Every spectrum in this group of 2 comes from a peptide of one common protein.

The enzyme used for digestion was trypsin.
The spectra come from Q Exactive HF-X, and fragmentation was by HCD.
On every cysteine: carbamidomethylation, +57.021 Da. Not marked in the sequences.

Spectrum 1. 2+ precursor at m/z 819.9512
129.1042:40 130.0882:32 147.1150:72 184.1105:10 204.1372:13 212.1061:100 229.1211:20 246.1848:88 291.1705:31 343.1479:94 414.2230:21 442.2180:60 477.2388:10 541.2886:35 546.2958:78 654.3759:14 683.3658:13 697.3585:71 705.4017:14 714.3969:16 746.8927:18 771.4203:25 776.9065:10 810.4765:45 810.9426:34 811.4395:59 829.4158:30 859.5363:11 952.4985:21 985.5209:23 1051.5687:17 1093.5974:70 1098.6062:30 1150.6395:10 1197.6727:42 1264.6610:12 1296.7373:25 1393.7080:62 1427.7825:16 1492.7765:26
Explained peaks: y1-H2O 129.1042, y1-NH3 130.0882, y1 147.1150, a2 184.1105, b2 212.1061, internal EV 229.1211, y2 246.1848, b3 343.1479, a4 414.2230, b4 442.2180, b5 541.2886, y5 546.2958, b6 654.3759, b13²⁺ 697.3585, y13²⁺ 714.3969, b14²⁺ 746.8927, y14²⁺ 771.4203, b7 810.4765, prec-H2O²⁺ 810.9426, prec-NH3²⁺ 811.4395, y8 829.4158, y9 985.5209, b10 1093.5974, y10 1098.6062, y11 1197.6727, b12 1264.6610, y12 1296.7373, b13 1393.7080, y13 1427.7825, b14 1492.7765
Match: PNMVVIRPADGNEVK (prob. 0.99)

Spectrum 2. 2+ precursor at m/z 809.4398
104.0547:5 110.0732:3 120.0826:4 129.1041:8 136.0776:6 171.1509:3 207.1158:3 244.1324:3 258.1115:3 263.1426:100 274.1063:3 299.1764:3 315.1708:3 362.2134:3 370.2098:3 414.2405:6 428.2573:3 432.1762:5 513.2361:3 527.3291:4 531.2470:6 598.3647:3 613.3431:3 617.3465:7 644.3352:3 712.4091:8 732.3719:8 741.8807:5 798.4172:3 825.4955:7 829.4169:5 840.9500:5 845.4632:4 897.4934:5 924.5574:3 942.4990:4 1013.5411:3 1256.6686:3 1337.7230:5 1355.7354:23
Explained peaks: F immonium 120.0826, internal DK 244.1324, y2 263.1426, internal SGE 274.1063, internal INA 299.1764, internal ADK 315.1708, y3 362.2134, internal ADKV 414.2405, internal IADK 428.2573, b5 432.1762, b6-H2O 513.2361, b6 531.2470, b7 644.3352, b9 829.4169, b10 942.4990, b11 1013.5411, b13 1256.6686, b14-H2O 1337.7230, b14 1355.7354
Match: ASSGEVINAIADKVPF (prob. 0.99)

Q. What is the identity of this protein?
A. Transketolase (tkt, A0A1D2K664, Brochothrix thermosphacta).

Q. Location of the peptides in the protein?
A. ASSGEVINAIADKVPF (357-372), PNMVVIRPADGNEVK (485-499).

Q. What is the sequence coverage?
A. They cover 5% of the protein, 31 of its 663 residues.